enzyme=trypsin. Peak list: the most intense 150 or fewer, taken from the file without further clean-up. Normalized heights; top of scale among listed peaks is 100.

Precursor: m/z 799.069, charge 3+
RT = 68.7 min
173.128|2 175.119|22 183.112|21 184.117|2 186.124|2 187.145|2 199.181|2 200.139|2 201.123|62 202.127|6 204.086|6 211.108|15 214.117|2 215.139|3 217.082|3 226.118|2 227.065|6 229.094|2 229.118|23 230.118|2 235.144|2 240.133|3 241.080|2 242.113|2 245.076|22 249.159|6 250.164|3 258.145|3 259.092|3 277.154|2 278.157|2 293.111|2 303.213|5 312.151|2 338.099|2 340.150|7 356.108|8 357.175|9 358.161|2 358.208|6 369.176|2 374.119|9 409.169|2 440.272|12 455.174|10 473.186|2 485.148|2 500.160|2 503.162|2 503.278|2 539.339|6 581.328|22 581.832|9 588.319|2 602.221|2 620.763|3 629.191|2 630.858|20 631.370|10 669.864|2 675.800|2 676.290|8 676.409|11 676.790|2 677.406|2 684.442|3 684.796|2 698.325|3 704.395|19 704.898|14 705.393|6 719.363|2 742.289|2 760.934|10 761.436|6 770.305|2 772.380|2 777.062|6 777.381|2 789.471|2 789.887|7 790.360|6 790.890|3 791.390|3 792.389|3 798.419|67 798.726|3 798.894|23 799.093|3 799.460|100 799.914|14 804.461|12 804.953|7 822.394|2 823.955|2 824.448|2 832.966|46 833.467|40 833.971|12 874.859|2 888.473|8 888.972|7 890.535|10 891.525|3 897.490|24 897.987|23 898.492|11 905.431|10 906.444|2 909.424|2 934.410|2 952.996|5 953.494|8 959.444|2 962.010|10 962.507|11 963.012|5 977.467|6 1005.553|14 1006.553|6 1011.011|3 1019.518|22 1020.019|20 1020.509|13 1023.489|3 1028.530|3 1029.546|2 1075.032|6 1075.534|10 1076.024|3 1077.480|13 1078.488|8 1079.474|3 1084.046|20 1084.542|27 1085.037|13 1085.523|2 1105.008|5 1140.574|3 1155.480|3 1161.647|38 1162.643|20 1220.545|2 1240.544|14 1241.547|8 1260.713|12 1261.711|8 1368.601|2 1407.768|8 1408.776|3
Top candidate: EVEDEEGSLFVGVDTIHVHKR, firm, 99%
Modified residues: none
Calculated monoisotopic mass: 2394.1816 Da
Intensity explained: 63%
Backbone bonds with an ion: 18 of 20
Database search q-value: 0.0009
Taxon: Homo sapiens
Peptide ends: one end was not made by the enzyme
Stretches of unproven order: E1-V2, G12-V13
Peak annotations:
175.119 y1
187.145 internal TI-CO
201.123 a2
202.127 a2 M+1
211.108 b2-H2O
215.139 internal TI
217.082 internal DT
227.065 internal ED-H2O
229.118 b2
230.118 b2 M+1
240.133 internal GSL-H2O
241.080 internal EE-H2O
245.076 internal ED
258.145 internal GSL
259.092 internal EE
303.213 y2
340.150 b3-H2O
356.108 internal EDE-H2O
358.161 b3
374.119 internal EDE
440.272 y3
455.174 b4-H2O
473.186 b4
503.162 internal EDEE
503.278 y8++
539.339 y4
581.328 y10++
581.832 y10++ M+1
602.221 b5
630.858 y11++
676.409 y5
677.406 y5 M+1
704.395 y12++
704.898 y12++ M+1
705.393 y12++ M+2
760.934 y13++
761.436 y13++ M+1
789.471 y6
804.461 y14++
823.955 y15-H2O++
824.448 y15-NH3++
832.966 y15++
833.467 y15++ M+1
833.971 y15++ M+2
888.473 y16-H2O++
888.972 y16-H2O++ M+1
890.535 y7
897.490 y16++
897.987 y16++ M+1
898.492 y16++ M+2
952.996 y17-H2O++
953.494 y17-NH3++
962.010 y17++
962.507 y17++ M+1
963.012 y17++ M+2
1005.553 y8
1006.553 y8 M+1
1011.011 y18-NH3++
1019.518 y18++
1020.019 y18++ M+1
1075.032 y19-H2O++
1075.534 y19-NH3++
1084.046 y19++
1084.542 y19++ M+1
1085.037 y19++ M+2
1161.647 y10
1162.643 y10 M+1
1260.713 y11
1261.711 y11 M+1
1407.768 y12
1408.776 y12 M+1